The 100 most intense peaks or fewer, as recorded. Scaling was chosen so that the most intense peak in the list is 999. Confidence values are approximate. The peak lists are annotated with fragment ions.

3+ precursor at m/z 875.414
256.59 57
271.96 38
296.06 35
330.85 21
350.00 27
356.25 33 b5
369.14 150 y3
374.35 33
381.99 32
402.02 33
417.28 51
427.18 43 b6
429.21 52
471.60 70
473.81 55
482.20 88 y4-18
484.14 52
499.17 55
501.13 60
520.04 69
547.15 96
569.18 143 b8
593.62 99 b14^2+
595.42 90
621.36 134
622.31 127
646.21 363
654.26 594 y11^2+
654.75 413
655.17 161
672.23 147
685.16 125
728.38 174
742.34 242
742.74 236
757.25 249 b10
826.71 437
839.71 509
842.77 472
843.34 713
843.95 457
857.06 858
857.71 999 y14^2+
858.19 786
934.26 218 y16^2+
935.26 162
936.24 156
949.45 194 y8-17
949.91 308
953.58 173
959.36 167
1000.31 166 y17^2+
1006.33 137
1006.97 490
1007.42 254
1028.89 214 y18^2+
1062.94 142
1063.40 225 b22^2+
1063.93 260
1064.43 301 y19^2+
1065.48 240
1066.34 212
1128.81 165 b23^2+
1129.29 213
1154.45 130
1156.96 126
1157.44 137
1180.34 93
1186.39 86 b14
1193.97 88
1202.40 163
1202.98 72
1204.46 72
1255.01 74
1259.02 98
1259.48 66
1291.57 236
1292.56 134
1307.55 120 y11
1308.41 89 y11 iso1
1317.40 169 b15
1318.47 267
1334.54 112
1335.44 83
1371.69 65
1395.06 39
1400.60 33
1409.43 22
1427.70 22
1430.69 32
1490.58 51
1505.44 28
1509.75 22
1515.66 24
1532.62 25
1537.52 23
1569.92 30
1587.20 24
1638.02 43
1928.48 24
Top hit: AAAAAAAAGMPGQFMPPM[Oxidation]FYGVMPPR
Confidence: 0.40
Other possibilities: AAAAAAAAGMPGQFMPPMFYGVM[Oxidation]PPR (confidence 0.20); AAAAAAAAGMPGQFM[Oxidation]PPMFYGVMPPR (confidence 0.10)
The site of the modification is ambiguous.
Measured neutral mass: 2623.220 Da

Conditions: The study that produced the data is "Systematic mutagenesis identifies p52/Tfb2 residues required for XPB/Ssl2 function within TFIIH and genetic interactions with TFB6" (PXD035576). This sample is of Saccharomyces cerevisiae origin. Conditions of this sample: material: Rad3-protein A immunoprecipitate (TFIIH) from whole-cell extract; medium: CSM minus leucine; extract: IgG pull-down, TEV elution, trypsin digest. Proteolysis was carried out with trypsin. MS/MS acquired on Orbitrap Eclipse. The fragment scans are low resolution (about ±0.5 m/z).